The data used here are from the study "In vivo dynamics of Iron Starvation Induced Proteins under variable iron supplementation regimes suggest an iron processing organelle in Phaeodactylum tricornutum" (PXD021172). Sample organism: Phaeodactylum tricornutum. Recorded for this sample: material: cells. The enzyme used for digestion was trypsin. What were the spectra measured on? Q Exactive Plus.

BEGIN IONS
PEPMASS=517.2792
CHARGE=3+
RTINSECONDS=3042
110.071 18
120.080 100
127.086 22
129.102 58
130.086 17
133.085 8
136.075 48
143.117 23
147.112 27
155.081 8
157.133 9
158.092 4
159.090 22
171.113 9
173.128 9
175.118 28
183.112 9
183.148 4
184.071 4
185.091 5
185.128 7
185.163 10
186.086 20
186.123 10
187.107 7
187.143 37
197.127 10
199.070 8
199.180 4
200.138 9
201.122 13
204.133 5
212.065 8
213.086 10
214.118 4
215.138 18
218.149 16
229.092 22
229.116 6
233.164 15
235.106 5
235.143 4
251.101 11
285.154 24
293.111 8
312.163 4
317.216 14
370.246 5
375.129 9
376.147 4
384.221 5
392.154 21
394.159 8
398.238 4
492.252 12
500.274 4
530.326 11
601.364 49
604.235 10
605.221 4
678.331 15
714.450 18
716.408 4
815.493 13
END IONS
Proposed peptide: NNYETITIANVVAK (confidence 0.99)
Molecular formula: C68H112N18O23
Calculated mass: 1548.8148 Da
Precursor error: +0.6 ppm
Share of listed intensity explained: 44%
Fragment assignments: y1-H2O at 129.10, y1-NH3 at 130.09, imm. Y at 136.08, y1 at 147.11, y2-H2O at 200.14, y2-NH3 at 201.12, b2-NH3 at 212.07, y2 at 218.15, b2 at 229.09, int ANV at 285.15, y3 at 317.22, b3-NH3 at 375.13, int YET-H2O at 376.15, int ANVV at 384.22, b3 at 392.15, int YET at 394.16, int IANV at 398.24, y5 at 530.33, y6 at 601.36, b5-H2O at 604.24, b5-NH3 at 605.22, y7 at 714.45, y8 at 815.49